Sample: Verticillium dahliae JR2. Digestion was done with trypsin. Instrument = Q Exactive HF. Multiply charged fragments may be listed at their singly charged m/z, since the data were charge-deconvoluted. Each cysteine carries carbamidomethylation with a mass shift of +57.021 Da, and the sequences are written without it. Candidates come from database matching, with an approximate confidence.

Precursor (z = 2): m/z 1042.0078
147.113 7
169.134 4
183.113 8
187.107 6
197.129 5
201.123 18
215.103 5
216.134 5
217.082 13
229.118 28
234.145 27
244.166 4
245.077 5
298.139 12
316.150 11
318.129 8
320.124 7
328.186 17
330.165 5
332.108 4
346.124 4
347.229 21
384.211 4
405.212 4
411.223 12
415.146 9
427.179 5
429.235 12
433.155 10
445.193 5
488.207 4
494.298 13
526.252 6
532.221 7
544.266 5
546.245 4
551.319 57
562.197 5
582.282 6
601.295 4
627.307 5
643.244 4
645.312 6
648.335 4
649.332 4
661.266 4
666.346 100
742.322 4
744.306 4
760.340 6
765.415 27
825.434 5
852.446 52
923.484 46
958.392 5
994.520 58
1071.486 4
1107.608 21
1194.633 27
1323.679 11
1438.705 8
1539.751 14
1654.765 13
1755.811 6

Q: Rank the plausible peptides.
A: LDVTDTDESLAASVN[Deamidated]GFLSK
Probability: 0.99
Alternatives: n/a

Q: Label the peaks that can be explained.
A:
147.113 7 y1
169.134 4 unassigned
183.113 8 unassigned
187.107 6 internal SV
197.129 5 unassigned
201.123 18 a2
215.103 5 internal DV
216.134 5 y2-H2O
217.082 13 internal TD
229.118 28 b2
234.145 27 y2
244.166 4 unassigned
245.077 5 internal DE
298.139 12 internal DVT-H2O
316.150 11 internal DVT
318.129 8 internal TDT
320.124 7 internal N[Deamidated]GF
328.186 17 b3
330.165 5 internal ESL
332.108 4 internal DTD
346.124 4 internal TDE
347.229 21 y3
384.211 4 unassigned
405.212 4 internal GFLS
411.223 12 b4-H2O
415.146 9 unassigned
427.179 5 unassigned
429.235 12 b4
433.155 10 internal TDTD
445.193 5 internal DESL
488.207 4 unassigned
494.298 13 y4
526.252 6 b5-H2O
532.221 7 unassigned
544.266 5 b5
546.245 4 unassigned
551.319 57 y5
562.197 5 unassigned
582.282 6 unassigned
601.295 4 unassigned
627.307 5 unassigned
643.244 4 unassigned
645.312 6 b6
648.335 4 y6-H2O
649.332 4 unassigned
661.266 4 unassigned
666.346 100 y6
742.322 4 b7-H2O
744.306 4 unassigned
760.340 6 b7
765.415 27 y7
825.434 5 unassigned
852.446 52 y8
923.484 46 y9
958.392 5 b9-H2O
994.520 58 y10
1071.486 4 b10-H2O
1107.608 21 y11
1194.633 27 y12
1323.679 11 y13
1438.705 8 y14
1539.751 14 y15
1654.765 13 y16
1755.811 6 unassigned